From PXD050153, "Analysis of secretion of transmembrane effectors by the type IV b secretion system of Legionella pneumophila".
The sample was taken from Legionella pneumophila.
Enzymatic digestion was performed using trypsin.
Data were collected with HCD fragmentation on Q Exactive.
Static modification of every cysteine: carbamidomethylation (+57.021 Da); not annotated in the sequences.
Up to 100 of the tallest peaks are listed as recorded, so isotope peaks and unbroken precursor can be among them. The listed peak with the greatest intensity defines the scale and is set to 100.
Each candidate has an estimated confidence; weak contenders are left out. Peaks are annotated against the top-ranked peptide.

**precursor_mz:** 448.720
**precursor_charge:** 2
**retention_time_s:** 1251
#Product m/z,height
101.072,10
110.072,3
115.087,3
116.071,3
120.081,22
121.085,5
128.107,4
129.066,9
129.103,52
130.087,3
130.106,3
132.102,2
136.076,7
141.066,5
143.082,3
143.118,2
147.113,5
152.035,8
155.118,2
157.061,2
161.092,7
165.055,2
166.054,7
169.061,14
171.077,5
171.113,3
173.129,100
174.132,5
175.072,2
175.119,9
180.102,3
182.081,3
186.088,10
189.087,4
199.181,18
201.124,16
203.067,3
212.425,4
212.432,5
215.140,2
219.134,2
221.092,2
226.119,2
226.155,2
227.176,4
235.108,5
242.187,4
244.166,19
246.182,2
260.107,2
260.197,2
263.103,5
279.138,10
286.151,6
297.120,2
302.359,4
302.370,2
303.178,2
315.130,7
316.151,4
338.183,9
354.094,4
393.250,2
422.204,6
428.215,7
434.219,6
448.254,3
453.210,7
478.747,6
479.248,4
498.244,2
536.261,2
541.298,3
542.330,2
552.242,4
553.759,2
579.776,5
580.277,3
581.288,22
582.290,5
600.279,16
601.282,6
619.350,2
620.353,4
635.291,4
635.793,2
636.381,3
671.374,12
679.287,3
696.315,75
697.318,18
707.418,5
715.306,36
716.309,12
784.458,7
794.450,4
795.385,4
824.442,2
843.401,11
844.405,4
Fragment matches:
175.119 → y1 +R
303.178 → y2 +Q
434.219 → y3 +M
581.288 → y4 +F
696.315 → y5 +D
795.385 → y6 +V
201.124 → b2 +TV
316.151 → b3 +D
286.151 → y2-NH3
679.287 → y5-NH3
173.129 → a2
101.072 → immonium Q
120.081 → immonium F
121.085 → immonium F iso1
174.132 → a2 iso1
582.290 → y4 iso1
697.318 → y5 iso1
Shortlist:
* TVDFMQR - 99%
Modified residues: none; Formula: C38H61N11O12S; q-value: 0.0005; Measured neutral mass: 895.425 Da